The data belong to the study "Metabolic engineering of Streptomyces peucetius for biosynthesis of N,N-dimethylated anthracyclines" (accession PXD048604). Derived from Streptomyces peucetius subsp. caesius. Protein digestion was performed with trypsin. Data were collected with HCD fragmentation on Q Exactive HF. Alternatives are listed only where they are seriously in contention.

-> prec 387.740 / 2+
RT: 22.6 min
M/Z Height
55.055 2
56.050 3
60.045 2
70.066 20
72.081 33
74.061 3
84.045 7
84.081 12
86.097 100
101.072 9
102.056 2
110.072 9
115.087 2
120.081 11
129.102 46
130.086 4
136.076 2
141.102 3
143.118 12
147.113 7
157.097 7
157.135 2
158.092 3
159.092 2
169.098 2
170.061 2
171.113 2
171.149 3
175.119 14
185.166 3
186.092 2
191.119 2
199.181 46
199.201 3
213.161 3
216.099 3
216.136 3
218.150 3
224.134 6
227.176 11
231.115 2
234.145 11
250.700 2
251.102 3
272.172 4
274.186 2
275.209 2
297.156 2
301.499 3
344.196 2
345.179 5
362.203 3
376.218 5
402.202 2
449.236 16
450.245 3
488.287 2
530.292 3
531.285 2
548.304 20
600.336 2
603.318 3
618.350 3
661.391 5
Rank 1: LLVSQSK, 99%
PTMs: none | Elemental formula: C34H63N9O11 | Monoisotopic mass: 773.4647 Da | Intensity explained: 69% | Bond coverage: 6 of 6 | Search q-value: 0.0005 | Observed mass: 773.465 Da
Explained peaks: y(1) 147.11 | y(2) 234.15 | y(3) 362.20 | y(4) 449.24 | y(5) 548.30 | y(6) 661.39 | b(2) 227.18 | y(1)-H2O 129.10 | y(1)-NH3 130.09 | y(2)-H2O 216.14 | y(3)-H2O 344.20 | y(3)-NH3 345.18 | y(5)-H2O 530.29 | a(2) 199.18 | internal-LV-CO 185.17 | internal-LV 213.16 | internal-SQ 216.10 | internal-VSQS 402.20 | imm. S 60.05 | imm. V 72.08 | imm. Q-NH3 84.05 | imm. K-NH3 84.08 | imm. L/I 86.10 | imm. Q 101.07